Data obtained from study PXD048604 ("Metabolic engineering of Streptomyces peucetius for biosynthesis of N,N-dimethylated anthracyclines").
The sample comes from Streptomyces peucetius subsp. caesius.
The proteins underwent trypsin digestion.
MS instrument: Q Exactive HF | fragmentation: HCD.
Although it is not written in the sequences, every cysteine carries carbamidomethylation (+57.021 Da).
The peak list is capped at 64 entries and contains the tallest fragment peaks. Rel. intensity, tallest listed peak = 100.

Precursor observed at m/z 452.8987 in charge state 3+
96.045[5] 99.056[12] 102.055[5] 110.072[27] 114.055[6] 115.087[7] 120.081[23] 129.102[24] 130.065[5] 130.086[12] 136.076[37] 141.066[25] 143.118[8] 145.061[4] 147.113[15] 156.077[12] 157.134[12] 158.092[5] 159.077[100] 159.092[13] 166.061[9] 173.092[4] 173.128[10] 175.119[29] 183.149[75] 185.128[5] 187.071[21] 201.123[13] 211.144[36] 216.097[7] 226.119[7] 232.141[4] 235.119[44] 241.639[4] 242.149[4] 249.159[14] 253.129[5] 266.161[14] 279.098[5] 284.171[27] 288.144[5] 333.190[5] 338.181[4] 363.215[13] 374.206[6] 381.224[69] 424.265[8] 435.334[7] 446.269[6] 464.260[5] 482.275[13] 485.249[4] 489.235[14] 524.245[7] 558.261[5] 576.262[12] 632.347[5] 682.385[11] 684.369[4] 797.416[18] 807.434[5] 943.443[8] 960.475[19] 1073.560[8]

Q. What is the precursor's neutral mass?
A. 1355.674 Da = 3 × (m/z − 1.00728).

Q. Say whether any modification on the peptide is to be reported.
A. No modification to report.

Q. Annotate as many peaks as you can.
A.
immonium H 110.072
y1-H2O 129.102
y1-NH3 130.086
immonium Y 136.076
y1 147.113
a2 159.077
int(SL-CO) 173.128
int(PL-CO) 183.149
b2 187.071
int(SL) 201.123
int(PL) 211.144
int(PH) 235.119
y4++ 241.639
y2-H2O 266.161
int(YD) 279.098
y2 284.171
y3-H2O 363.215
int(PLY) 374.206
y3 381.224
y4-H2O 464.260
y4 482.275
int(PLYD) 489.235
int(PLYDS) 576.262
y6 682.385
y7 797.416
y8-NH3 943.443
y8 960.475
y9 1073.560

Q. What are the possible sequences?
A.
#1 DAPLYDSLTPHK (confident, 99%)

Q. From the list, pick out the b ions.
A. b2.

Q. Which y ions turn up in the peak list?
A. y1, y2, y3, y4, y6, y7, y8 and y9.